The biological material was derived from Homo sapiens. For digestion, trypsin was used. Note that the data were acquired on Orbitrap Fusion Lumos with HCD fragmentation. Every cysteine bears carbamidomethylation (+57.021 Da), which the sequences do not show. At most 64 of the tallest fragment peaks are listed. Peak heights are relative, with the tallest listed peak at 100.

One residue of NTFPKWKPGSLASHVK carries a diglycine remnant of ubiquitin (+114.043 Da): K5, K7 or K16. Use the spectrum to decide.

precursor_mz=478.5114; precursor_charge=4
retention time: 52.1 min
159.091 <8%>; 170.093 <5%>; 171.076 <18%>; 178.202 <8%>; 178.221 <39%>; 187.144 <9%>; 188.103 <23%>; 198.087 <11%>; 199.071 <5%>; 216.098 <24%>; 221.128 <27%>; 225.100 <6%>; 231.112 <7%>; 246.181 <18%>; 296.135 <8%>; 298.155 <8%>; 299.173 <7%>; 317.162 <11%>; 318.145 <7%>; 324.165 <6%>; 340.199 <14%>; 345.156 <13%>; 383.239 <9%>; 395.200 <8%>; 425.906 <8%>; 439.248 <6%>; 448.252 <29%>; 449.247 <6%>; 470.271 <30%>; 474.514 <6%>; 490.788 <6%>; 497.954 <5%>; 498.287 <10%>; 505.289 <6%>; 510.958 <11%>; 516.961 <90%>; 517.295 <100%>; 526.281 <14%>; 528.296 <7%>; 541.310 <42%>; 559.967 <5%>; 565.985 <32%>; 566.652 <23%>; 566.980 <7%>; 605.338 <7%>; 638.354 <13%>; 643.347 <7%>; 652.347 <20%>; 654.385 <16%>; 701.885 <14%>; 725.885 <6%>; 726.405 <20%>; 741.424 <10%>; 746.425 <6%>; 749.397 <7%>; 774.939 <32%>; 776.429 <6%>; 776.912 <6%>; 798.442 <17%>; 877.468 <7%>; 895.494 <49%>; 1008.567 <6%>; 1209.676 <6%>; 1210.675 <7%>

The ion evidence from y11++ at 605.338 and y11+ at 1209.676 matches a modified K5 and not a modification on K7. y4+ at 470.271, y5+ at 541.310 and y9+ at 895.494 can be explained by K5 but not by K16. Answer: K5 (NTFPK(gg)WKPGSLASHVK).

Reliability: near certain
Ion assignments:
246.181 → y2+
383.239 → y3+
470.271 → y4+
541.310 → y5+
654.385 → y6+
741.424 → y7+
798.442 → y8+
895.494 → y9+
448.252 → y9++
299.173 → y9+++
1209.676 → y11+
605.338 → y11++
726.405 → y12++
774.939 → y13++
516.961 → y13+++
565.985 → y14+++
216.098 → b2+
439.248 → y9-H2O++
198.087 → b2-H2O+
199.071 → b2-NH3+
345.156 → b3-H2O+
188.103 → a2+
225.100 → int SH
296.135 → int ASH
324.165 → int SHV
340.199 → int PK(gg)
395.200 → int ASHV
159.091 → imm W
517.295 → y13+++ isotope
1210.675 → y11+ isotope